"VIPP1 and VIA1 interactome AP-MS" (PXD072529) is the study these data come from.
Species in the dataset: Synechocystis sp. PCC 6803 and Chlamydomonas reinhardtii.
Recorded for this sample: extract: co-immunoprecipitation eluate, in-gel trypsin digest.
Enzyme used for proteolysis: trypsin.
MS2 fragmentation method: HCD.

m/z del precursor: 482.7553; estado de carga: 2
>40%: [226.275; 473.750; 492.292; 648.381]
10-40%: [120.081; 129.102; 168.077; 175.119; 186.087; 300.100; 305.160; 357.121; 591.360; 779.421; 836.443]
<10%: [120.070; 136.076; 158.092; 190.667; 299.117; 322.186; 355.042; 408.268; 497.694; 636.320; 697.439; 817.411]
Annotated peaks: y1 +R 175.12, y2 +F 322.19, y4 +GL 492.29, y5 +V 591.36, y6 +G 648.38, y7 +M 779.42, y8 +G 836.44, b2 +QG 186.09, y2-NH3 305.16, b2-H2O 168.08, b3-H2O 299.12, b3-NH3 300.10, b4-NH3 357.12, a2 158.09, precursor-H2O 2+ 473.75, F immonium 120.08
Call: QGMGVGLFR
Match probability: 99%
Mods: none
Formula: C42H69N13O11S
Mass error: +0.0 ppm
Explained intensity: 75%
Backbone bonds with an ion: 7 of 8
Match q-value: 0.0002
Protein: Small ribosomal subunit protein eS19 (CHLRE_02g106600v5, A8I403)
Residues: 71-79
Species: Chlamydomonas reinhardtii
Observed mass: 963.496 Da
Order taken from the database: G6-L7